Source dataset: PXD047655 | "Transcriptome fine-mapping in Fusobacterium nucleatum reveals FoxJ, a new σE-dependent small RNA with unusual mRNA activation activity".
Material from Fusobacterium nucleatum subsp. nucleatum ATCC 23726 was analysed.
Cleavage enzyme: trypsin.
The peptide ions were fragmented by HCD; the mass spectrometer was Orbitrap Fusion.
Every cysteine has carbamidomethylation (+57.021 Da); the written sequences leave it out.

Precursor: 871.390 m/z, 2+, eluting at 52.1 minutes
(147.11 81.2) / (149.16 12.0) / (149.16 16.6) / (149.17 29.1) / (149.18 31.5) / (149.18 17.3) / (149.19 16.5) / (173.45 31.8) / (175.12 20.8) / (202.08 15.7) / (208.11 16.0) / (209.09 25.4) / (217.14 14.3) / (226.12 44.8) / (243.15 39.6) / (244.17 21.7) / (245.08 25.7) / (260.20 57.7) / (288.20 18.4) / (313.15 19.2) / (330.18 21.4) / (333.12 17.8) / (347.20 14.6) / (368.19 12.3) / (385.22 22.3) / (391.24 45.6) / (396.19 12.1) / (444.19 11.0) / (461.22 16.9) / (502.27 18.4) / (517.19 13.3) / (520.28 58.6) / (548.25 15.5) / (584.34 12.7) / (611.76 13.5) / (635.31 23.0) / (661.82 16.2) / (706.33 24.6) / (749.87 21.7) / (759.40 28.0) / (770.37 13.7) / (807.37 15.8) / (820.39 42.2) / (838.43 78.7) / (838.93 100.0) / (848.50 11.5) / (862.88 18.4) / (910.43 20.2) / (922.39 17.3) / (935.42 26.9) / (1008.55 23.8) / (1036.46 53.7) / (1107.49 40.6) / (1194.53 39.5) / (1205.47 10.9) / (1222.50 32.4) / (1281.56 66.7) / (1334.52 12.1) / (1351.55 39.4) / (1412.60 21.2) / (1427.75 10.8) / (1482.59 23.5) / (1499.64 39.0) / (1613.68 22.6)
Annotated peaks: 147.11 (y1), 260.20 (y2), 391.24 (y3), 520.28 (y4), 635.31 (y5), 820.39 (y7), 935.42 (y8), 1036.46 (y9), 1194.53 (y11), 1281.56 (y12), 1412.60 (y13), 1499.64 (y14), 1613.68 (y15), 243.15 (b2), 330.18 (b3), 461.22 (b4), 548.25 (b5), 807.37 (b8), 922.39 (b9), 1222.50 (b12), 611.76 (b12++), 1351.55 (b13), 1482.59 (b14), 502.27 (y4-H2O), 226.12 (b2-NH3), 313.15 (b3-NH3), 444.19 (b4-NH3), 1205.47 (b12-NH3), 1334.52 (b13-NH3), 862.88 (precursor-NH3++), 202.08 (internal NS), 245.08 (internal DE), 333.12 (internal NSM)
Plausible peptides:
#1 KNSMSSATDNADEMIK	99%
Modified residues: none
Formula: C68H116N20O29S2
Matched intensity: 57%
Taxon: Fusobacterium nucleatum
Measured neutral mass: 1740.765 Da
Order not fixed by the main ion series: S6-A7, N10-A11